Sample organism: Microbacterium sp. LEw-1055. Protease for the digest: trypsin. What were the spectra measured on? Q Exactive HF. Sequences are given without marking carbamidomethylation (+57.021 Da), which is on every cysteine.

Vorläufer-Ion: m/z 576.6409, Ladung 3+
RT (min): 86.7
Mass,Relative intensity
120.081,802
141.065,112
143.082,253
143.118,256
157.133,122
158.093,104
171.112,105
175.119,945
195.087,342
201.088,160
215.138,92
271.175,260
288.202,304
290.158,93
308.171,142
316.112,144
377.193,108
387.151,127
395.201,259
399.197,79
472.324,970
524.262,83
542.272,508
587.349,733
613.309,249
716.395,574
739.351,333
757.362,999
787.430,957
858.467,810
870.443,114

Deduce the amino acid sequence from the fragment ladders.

The precursor ion at m/z 576.6409 carries charge 3+, so its neutral mass is 1726.901 Da.

y ions: C-terminus first, starting mass water plus a proton (19.018):
y1 175.119: +156.101 = R
y2 288.202: +113.083 = L/I
y4 472.324: +184.122 = a gap that fits A + L/I (order open)
y5 587.349: +115.025 = D
y6 716.395: +129.046 = E
y7 787.430: +71.035 = A
y8 858.467: +71.037 = A
Remaining mass between the last y ion and MH+: 869.44 = a stretch of undetermined residues

With a proton (1.007) as the starting point, the b ladder from the N-terminus reads:
b2 195.087: +194.080 = a gap that fits G + H (order open)
b3 308.171: +113.084 = L/I
b4 395.201: +87.030 = S
b5 542.272: +147.071 = F
b6 613.309: +71.037 = A
b8 757.362: +144.053 = a gap that fits G + S (order open)
b9 870.443: +113.081 = L/I

Together the steps give [194.080]LSFA[144.053]LAAED[184.122]LR, with each open stretch written as its mass. Leu and Ile weigh the same, so both are written L.

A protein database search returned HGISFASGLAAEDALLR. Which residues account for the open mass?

The gap of 194.080 is HG, calculated 194.080.
The gap of 144.053 is SG, calculated 144.053.
The gap of 184.122 is AL, calculated 184.121.
Total: 1726.900 Da calculated, 1726.901 Da from the precursor.

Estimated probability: 99%
Assigned peaks:
* 175.119 = y1+
* 288.202 = y2+
* 472.324 = y4+
* 587.349 = y5+
* 716.395 = y6+
* 787.430 = y7+
* 858.467 = y8+
* 195.087 = b2+
* 308.171 = b3+
* 395.201 = b4+
* 542.272 = b5+
* 613.309 = b6+
* 757.362 = b8+
* 870.443 = b9+
* 158.093 = y1-NH3+
* 271.175 = y2-NH3+
* 290.158 = b3-H2O+
* 377.193 = b4-H2O+
* 524.262 = b5-H2O+
* 739.351 = b8-H2O+
* 143.082 = internal AA
* 143.118 = internal GI-CO
* 171.112 = internal GI
* 201.088 = internal AE
* 316.112 = internal AED
* 387.151 = internal AAED
* 120.081 = imm(F)